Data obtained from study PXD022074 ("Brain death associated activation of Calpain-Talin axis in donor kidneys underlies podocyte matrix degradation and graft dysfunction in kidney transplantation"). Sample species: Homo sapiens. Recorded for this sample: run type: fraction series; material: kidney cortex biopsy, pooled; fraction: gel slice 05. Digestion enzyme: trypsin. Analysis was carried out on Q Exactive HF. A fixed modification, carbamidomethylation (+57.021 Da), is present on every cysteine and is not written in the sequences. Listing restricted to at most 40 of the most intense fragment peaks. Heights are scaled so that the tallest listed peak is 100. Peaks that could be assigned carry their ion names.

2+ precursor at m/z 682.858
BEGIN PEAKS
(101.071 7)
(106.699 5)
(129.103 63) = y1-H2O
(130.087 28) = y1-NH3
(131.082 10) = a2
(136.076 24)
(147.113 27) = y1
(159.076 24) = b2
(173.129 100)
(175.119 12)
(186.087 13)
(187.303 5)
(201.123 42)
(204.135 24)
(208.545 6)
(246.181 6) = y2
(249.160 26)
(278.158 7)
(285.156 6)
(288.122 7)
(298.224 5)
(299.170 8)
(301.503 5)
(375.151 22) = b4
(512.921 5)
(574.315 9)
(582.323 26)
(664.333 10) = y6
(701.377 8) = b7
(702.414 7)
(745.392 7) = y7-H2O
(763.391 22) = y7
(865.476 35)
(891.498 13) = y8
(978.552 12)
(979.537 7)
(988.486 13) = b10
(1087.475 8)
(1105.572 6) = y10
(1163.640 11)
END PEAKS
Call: SATDVKVTADMVK
Conf.: confident
Molecular formula: C57H101N15O21S
Calculated monoisotopic mass: 1363.7017 Da
Matched intensity: 38%
Cleavages seen: 9 of 12
Protein match: Laminin subunit beta-1 (LAMB1, P07942)
Species: Homo sapiens
Residues the ladder does not order: S1-A2, T8-D10
Likely interfering peptide: TVGQLYKEQLGK (2+, m/z 682.38): 201.123 -> b2; 204.135 -> y2; 574.315 -> y5; 702.414 -> y6; 865.476 -> y7; 1163.640 -> y10